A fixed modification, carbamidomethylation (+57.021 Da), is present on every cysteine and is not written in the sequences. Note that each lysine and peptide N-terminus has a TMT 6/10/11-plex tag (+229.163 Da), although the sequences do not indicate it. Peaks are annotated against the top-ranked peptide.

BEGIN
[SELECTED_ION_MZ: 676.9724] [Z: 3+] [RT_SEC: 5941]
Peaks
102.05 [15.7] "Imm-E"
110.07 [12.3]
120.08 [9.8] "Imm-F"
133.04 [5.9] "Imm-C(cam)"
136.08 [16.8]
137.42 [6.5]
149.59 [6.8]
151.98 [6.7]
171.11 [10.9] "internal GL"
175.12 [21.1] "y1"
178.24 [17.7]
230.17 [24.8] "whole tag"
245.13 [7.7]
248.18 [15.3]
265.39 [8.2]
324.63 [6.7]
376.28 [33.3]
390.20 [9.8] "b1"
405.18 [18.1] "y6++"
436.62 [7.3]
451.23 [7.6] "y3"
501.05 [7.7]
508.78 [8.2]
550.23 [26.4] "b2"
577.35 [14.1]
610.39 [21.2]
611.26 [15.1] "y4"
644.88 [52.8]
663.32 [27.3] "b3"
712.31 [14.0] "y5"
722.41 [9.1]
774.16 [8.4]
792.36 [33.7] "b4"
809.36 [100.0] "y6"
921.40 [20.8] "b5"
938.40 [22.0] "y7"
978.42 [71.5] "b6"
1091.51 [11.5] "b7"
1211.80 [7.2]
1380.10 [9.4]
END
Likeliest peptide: CCLEEGLEPTCFER
Probability: 0.99
Modifications: only the fixed ones | Molecular formula: C81[13C]4H134N21[15N]O29S3 | Calculated monoisotopic mass: 2027.8954 Da | Precursor mass error: -0.0 ppm | Intensity explained: 62% | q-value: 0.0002 | Observed mass: 2027.895 Da

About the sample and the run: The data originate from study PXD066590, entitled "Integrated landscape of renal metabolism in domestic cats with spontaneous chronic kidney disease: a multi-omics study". Sample from Felis catus. Experimental condition: material: kidney medulla. Protein digestion was performed with trypsin. Spectrometer: Orbitrap Fusion Lumos.